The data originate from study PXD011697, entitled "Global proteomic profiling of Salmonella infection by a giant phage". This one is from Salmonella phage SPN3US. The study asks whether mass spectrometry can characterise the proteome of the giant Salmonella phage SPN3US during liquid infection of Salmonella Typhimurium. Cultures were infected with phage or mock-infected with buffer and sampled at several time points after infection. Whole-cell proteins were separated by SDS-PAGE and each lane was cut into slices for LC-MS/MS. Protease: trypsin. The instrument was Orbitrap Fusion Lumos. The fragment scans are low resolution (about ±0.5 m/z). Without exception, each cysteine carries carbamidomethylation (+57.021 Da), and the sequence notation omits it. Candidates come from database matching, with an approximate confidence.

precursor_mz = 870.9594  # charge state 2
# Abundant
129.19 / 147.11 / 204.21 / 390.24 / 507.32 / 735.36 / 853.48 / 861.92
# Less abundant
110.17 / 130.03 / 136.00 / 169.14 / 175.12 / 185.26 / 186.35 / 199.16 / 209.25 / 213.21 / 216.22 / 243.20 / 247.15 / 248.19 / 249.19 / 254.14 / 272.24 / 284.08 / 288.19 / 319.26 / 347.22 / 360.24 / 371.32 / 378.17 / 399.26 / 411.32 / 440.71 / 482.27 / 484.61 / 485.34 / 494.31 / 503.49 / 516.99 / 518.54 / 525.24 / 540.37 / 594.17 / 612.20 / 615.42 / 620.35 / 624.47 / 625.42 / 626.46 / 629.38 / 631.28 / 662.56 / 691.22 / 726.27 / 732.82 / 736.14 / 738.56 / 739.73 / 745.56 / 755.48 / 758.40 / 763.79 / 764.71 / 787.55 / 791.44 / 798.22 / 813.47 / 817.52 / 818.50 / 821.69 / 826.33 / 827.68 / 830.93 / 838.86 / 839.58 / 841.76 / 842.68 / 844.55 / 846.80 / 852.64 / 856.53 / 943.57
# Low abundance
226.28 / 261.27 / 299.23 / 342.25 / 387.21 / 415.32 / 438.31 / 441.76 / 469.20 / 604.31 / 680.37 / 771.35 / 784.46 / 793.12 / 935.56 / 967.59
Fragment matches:
147.11	y1
204.21	y2
319.26	y3
390.24	y4
503.49	y5
844.55	y8
943.57	y9
735.36	y14++
272.24	b3
129.19	y1-H2O
485.34	y5-H2O
254.14	b3-H2O
861.92	prec-H2O++
Putative IDs:
1) TGIPDADKVNVQIADGK, almost certain, 99%
Modifications: none
Molecular formula: C74H125N21O27
Explained intensity: 24%
Bond coverage: 8 of 16
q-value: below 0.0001
Stretches of unproven order: T1-I3, P4-K8, N10-Q12